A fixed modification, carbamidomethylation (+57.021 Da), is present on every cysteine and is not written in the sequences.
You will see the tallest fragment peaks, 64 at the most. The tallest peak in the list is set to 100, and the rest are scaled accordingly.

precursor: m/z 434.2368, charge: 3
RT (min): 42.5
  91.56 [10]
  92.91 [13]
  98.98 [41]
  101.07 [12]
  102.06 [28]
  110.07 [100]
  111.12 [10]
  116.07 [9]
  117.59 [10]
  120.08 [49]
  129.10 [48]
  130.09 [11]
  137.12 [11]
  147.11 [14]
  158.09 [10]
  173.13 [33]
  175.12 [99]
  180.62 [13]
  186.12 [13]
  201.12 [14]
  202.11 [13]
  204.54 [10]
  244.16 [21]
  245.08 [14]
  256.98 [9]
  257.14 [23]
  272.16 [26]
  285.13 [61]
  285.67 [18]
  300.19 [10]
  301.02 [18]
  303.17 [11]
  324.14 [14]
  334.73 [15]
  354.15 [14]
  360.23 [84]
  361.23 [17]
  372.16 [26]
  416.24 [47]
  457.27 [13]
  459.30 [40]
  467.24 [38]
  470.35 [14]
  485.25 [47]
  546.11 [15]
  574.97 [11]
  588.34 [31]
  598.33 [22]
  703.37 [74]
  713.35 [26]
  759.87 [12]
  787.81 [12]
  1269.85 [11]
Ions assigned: 175.12 (y1 +R) | 360.23 (y3 +GK) | 180.62 (y3²⁺) | 459.30 (y4 +V) | 588.34 (y5 +E) | 703.37 (y6 +D) | 285.13 (b2 +HF) | 372.16 (b3 +S) | 485.25 (b4 +L) | 598.33 (b5 +I) | 713.35 (b6 +D) | 158.09 (y1-NH3) | 285.67 (y5-H2O²⁺) | 354.15 (b3-H2O) | 467.24 (b4-H2O) | 257.14 (a2) | 173.13 (SL-CO internal) | 186.12 (GK internal) | 201.12 (SL internal) | 245.08 (DE internal) | 102.06 (imm. E) | 110.07 (imm. H) | 120.08 (imm. F)
ID: HFSLIDEVGKR, probability 0.99
Modifications: none; Calculated mass: 1299.6935 Da; Matched intensity: 64%; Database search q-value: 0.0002; Protein match: Phosphoribosylglycinamide formyltransferase (purN, A0A0K2G999)

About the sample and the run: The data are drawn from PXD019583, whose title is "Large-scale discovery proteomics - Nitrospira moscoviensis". Sample organism: Nitrospira moscoviensis. Sample conditions: run type: fraction series; strain: M-1; genome: NZ_CP011801.1; material: cells; medium: NOB mineral salts medium with nitrite; setting: membrane bioreactor, steady state; extract: soluble protein fraction, high pH reversed-phase fractionated; fraction: high pH fraction 5. The digestion used trypsin. Run on Q Exactive.